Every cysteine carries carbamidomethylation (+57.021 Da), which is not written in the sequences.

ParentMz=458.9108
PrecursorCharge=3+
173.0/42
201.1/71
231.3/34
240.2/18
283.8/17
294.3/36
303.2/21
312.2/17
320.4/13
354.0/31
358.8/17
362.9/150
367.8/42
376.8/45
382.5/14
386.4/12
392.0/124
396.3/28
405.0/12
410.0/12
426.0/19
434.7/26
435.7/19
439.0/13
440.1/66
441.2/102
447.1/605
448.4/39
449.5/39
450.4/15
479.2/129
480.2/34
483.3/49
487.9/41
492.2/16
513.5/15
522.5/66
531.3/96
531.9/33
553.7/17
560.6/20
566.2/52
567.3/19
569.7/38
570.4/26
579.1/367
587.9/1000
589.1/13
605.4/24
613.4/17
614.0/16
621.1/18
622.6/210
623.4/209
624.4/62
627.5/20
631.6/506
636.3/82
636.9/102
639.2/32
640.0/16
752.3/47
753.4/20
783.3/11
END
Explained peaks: a2 = 173.0 | b2 = 201.1 | b7++ = 376.8 | y3 = 392.0 | y4 = 479.2 | y4 M+1 = 480.2 | y9++ = 487.9 | y10++ = 531.3 | y5 = 566.2 | y5 M+1 = 567.3 | y11++ = 587.9 | y12-H2O++ or y12-NH3++ = 622.6 | y6 = 623.4 | y6 M+1 = 624.4 | y12++ = 631.6 | b6 = 639.2 | b7 = 752.3 | b7 M+1 = 753.4
Peptide matches:
  LSLSHTLGSSGCR (0.99)
Modified residues: only the fixed ones
Molecular formula: C55H95N19O20S
Calculated mass: 1373.6721 Da
Bonds covered: 9 of 12
From protein: Outer envelope pore protein 24, chloroplastic (OEP24, Q75IQ4)
Species: Oryza sativa
Observed mass: 1373.711 Da

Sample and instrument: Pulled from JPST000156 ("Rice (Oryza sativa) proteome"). Sample source (organism): Oryza sativa. Experimental condition: material: undifferentiated cultured cells; extract: tryptic digest; fraction: SCX fraction 5. The protein sample was treated with trypsin for digestion. Spectra from LTQ Orbitrap. The fragment scans are low resolution (about ±0.5 m/z).